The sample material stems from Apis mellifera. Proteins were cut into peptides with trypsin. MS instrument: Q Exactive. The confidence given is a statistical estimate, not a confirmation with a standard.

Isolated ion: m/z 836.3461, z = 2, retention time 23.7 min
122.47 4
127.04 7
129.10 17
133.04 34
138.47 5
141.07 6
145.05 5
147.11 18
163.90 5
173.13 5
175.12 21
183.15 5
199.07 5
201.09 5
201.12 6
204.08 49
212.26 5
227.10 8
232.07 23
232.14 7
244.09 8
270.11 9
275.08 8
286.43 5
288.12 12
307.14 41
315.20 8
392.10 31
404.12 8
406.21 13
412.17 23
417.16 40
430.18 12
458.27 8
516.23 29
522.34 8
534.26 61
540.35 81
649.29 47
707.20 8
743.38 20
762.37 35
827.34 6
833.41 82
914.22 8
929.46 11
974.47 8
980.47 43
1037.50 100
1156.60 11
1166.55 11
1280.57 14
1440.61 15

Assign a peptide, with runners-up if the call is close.
C(cam)AC(cam)NEGFALDSNTGR (very high, 99%)

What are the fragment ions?
1037.50 is y10; 833.41 is y8; 534.26 is y5; 204.08 is a2; 649.29 is y6; 980.47 is y9; 762.37 is y7; 133.04 is a1; 392.10 is b3; 232.07 is b2; 175.12 is y1; 1440.61 is y13; 1280.57 is y12; 1166.55 is y11; 275.08 is internal C(cam)N; 244.09 is internal NE; 404.12 is internal C(cam)NE; 232.14 is y2; 827.34 is precursor-H2O++